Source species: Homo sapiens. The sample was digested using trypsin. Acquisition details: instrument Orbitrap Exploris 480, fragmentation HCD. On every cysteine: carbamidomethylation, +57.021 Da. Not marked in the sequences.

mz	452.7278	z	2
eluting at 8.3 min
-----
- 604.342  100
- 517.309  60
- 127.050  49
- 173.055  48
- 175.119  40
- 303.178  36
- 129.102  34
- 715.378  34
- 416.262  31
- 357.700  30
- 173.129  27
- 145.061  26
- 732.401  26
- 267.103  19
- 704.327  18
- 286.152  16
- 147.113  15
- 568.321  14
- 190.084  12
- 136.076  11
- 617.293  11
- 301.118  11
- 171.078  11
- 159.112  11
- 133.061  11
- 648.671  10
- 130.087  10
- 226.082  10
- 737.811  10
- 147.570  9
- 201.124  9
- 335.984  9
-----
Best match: GDQSTLQR (very strong)
Theoretical neutral mass: 903.4410 Da; Mass error: +0.0 ppm; Bonds covered: 6 of 7; Specificity: one end was not made by the enzyme; Order not shown by the fragments: G1-D2
Peak identities: 604.342 y5 | 517.309 y4 | 173.055 b2 | 175.119 y1 | 303.178 y2 | 715.378 y6-NH3 | 416.262 y3 | 357.700 y6-H2O(2+) | 145.061 a2 | 732.401 y6 | 286.152 y2-NH3 | 301.118 b3